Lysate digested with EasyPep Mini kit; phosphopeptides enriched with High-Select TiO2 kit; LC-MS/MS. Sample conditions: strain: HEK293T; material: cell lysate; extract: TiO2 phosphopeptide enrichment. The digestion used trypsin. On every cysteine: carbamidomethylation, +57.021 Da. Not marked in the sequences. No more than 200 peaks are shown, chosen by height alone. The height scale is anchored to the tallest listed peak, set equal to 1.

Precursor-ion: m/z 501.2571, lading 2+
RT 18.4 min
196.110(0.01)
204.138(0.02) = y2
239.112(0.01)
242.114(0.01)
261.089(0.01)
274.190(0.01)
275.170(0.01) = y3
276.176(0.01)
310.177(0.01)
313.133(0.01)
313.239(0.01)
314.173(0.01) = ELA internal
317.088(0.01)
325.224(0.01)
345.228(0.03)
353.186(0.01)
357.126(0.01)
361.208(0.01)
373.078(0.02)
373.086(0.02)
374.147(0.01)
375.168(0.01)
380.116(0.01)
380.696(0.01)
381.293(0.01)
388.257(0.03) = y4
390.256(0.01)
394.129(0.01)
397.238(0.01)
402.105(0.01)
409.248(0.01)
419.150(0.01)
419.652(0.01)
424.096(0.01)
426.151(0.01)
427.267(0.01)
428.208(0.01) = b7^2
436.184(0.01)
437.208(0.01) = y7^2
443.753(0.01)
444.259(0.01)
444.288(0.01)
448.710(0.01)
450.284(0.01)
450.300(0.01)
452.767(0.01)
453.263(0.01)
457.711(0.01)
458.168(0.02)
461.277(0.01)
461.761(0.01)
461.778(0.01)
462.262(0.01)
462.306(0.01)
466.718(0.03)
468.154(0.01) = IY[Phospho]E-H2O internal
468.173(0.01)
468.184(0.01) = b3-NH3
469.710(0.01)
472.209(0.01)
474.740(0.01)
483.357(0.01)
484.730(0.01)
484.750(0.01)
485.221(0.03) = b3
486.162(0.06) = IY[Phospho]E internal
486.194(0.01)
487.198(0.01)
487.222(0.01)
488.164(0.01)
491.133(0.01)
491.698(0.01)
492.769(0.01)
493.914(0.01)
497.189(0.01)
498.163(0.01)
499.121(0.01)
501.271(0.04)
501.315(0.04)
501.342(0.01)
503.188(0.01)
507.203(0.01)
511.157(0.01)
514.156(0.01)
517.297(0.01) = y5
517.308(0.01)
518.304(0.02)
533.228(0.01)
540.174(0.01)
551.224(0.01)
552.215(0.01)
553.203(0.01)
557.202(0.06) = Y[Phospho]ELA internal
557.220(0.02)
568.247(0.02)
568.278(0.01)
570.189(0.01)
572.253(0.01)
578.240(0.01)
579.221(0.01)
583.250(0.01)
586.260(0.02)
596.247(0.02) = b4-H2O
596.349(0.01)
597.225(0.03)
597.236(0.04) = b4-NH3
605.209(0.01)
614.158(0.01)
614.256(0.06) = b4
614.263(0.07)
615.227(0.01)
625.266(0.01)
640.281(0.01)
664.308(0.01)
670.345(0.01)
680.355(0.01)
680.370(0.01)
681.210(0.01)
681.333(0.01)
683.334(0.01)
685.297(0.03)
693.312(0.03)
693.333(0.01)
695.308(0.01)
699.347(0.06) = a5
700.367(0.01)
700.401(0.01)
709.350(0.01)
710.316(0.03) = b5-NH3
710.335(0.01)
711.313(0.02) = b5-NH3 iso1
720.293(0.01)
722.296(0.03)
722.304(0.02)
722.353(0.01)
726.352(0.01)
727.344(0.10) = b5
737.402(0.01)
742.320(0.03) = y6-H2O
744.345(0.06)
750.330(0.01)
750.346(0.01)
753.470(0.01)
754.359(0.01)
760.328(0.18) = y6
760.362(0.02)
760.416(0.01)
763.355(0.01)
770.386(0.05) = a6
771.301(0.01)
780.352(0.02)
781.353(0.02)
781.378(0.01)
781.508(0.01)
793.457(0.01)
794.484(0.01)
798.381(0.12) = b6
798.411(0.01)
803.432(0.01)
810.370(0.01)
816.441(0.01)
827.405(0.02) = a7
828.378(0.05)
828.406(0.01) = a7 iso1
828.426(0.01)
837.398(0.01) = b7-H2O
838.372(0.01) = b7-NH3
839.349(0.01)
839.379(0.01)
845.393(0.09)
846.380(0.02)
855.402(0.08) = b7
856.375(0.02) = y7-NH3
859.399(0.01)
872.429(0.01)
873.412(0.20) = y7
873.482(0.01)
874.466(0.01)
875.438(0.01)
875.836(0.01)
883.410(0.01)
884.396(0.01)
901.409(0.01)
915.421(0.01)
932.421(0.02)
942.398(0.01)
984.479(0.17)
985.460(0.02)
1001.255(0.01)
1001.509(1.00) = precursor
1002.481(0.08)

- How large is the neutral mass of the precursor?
  Taking the proton mass 1.00728 off the m/z and then multiplying by 2 gives 1000.500 Da.

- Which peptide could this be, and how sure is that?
  KIY[Phospho]ELAGK (confident, 99%)

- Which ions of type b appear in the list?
  b3, b4, b5, b6 and b7.

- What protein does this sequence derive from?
  Chromodomain-helicase-DNA-binding protein 1-like (CHD1L, Q86WJ1), residues 764 to 771.